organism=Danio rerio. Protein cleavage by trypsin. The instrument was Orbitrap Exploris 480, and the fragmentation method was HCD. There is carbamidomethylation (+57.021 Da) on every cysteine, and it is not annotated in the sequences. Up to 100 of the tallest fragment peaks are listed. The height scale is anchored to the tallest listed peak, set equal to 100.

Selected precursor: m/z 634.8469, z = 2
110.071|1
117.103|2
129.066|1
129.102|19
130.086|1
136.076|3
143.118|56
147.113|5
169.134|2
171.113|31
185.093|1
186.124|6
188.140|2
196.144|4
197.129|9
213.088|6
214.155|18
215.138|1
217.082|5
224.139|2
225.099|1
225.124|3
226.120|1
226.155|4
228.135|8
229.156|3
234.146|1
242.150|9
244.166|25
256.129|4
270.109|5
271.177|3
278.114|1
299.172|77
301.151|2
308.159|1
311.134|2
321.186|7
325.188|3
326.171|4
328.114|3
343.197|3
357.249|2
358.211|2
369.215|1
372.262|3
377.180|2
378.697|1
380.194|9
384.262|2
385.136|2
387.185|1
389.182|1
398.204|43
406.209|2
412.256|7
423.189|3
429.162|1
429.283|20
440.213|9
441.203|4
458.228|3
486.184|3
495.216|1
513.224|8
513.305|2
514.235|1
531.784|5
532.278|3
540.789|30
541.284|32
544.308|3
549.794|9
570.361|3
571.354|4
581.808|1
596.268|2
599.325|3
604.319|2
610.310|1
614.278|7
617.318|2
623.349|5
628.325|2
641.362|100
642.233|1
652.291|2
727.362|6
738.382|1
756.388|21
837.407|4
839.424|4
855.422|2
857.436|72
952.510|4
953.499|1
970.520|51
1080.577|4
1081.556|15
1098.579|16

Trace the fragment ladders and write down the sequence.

The 2+ precursor at m/z 634.8469 corresponds to a neutral mass of 1267.679 Da.

y series, reading in from the C-terminus, initial value water plus a proton (19.018):
y1 147.113: +128.095 = K
y2 244.166: +97.053 = P
y3 372.262: +128.096 = K
y4 429.283: +57.021 = G
y5 544.308: +115.025 = D
y6 641.362: +97.054 = P
y7 756.388: +115.026 = D
y8 857.436: +101.048 = T
y9 970.520: +113.084 = L/I
y10 1098.579: +128.059 = Q
End of the y ladder to MH+: 170.11 = possibly A + V, or G + L/I (order not shown)

b ions read from the N-terminal end; the starting point is a proton (1.007):
b2 171.113: +170.106 = possibly A + V, or G + L/I (order not shown)
b3 299.172: +128.059 = Q
b4 412.256: +113.084 = L/I
b5 513.305: +101.049 = T
b6 628.325: +115.020 = D

These steps get as far as (170.106 Da)QLTDPDGKPK, leaving the gaps open. I and L are not distinguished.

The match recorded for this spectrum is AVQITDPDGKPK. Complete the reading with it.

170.106 = AV (calculated 170.106)
The whole peptide comes to 1267.677 Da, against 1267.679 measured.

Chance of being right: 99%
Peak labels:
  129.102 y1-H2O
  130.086 y1-NH3
  143.118 a2
  147.113 y1
  171.113 b2
  185.093 DP-CO internal
  186.124 GK internal
  197.129 IT-H2O internal
  213.088 DP internal
  214.155 QI-CO internal
  215.138 IT internal
  217.082 TD internal
  226.155 y2-H2O
  228.135 VQ internal
  242.150 QI internal
  244.166 y2
  270.109 PDG internal
  271.177 a3
  299.172 b3
  301.151 DGK internal
  321.186 y6(2+)
  325.188 QIT-H2O internal
  328.114 DPD internal
  343.197 QIT internal
  372.262 y3
  378.697 y7(2+)
  384.262 a4
  385.136 DPDG internal
  398.204 PDGK internal
  412.256 b4
  429.162 TDPD internal
  429.283 y4
  458.228 QITD internal
  513.305 b5
  540.789 y10-H2O(2+)
  541.284 y10-NH3(2+)
  544.308 y5
  549.794 y10(2+)
  599.325 y11(2+)
  623.349 y6-H2O
  628.325 b6
  641.362 y6
  738.382 y7-H2O
  756.388 y7
  839.424 y8-H2O
  857.436 y8
  952.510 y9-H2O
  953.499 y9-NH3
  970.520 y9
  1080.577 y10-H2O
  1081.556 y10-NH3
  1098.579 y10